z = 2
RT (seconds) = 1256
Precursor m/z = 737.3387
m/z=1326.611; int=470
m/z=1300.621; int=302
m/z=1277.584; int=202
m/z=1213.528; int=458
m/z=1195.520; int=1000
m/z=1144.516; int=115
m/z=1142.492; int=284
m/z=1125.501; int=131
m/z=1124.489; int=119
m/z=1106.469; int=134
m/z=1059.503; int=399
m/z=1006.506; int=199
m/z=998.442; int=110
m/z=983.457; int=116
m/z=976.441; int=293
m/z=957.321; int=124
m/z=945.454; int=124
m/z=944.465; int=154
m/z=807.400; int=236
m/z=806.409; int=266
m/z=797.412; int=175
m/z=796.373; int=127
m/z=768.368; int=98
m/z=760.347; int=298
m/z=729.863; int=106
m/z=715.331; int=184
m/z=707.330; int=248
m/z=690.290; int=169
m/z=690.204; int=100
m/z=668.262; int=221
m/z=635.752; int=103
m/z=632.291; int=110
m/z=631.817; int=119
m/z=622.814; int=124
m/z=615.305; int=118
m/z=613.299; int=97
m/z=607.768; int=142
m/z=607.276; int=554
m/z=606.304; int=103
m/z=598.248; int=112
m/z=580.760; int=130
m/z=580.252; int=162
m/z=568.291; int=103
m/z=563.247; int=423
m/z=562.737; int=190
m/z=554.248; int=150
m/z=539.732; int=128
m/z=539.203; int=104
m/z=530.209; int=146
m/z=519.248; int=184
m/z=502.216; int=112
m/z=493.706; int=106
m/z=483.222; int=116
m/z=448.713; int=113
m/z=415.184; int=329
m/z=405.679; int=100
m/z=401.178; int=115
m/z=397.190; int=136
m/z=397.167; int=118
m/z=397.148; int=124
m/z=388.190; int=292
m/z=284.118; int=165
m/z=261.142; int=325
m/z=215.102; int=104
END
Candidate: EADVDGKPDAGSALE (confident, 99%)
Modifications: none
Elemental formula: C60H96N16O27
Intensity explained: 45%
Backbone bonds with an ion: 7 of 14
Specificity: one end was not made by the enzyme
Residues whose order the peaks leave open: E1-V4, G6-K7, P8-A10, G11-S12
Peak assignments:
* 215.102 = int(DV)
* 261.142 = y2
* 397.167 = b4-H2O
* 415.184 = b4
* 502.216 = a5
* 530.209 = b5
* 562.737 = b12-H2O++
* 563.247 = b12-NH3++
* 607.276 = b13++
* 715.331 = b7
* 944.465 = y10
* 998.442 = b10
* 1059.503 = y11
* 1124.489 = b12-H2O
* 1125.501 = b12-H2O M+1
* 1142.492 = b12
* 1195.520 = b13-H2O
* 1213.528 = b13
* 1326.611 = b14

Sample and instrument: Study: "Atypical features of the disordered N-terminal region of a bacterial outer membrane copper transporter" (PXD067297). Organism(s): Caulobacter vibrioides NA1000. Sample details: strain: NA1000; medium: PYE. Proteins were digested with trypsin. Analysis was carried out on timsTOF Pro.